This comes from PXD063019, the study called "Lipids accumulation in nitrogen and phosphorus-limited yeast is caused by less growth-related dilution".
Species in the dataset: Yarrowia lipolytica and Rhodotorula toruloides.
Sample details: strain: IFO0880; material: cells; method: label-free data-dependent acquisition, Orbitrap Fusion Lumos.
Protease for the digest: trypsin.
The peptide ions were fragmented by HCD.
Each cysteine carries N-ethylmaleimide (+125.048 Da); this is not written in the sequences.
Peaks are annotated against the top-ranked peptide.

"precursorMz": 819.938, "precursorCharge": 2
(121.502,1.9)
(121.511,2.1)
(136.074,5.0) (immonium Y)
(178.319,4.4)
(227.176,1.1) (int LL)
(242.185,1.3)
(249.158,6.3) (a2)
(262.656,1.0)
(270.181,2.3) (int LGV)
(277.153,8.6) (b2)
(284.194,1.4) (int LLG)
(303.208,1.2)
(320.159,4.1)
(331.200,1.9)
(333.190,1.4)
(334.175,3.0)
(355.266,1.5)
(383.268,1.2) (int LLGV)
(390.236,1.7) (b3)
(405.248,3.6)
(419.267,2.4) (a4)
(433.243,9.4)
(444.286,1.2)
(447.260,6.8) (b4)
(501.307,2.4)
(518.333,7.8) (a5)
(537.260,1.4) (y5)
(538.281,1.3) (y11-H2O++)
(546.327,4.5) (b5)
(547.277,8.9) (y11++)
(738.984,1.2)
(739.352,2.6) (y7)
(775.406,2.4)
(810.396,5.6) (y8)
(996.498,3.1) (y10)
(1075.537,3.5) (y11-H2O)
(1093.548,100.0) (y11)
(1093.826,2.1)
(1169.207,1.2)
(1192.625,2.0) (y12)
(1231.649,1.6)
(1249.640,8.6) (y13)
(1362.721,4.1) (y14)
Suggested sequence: YLLGVPSVATTSTSSR, very strong, 99%
Elemental formula: C71H119N19O25
Calculated mass: 1637.8625 Da
Cleavages seen: 8 of 15
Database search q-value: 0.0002
Observed mass: 1637.861 Da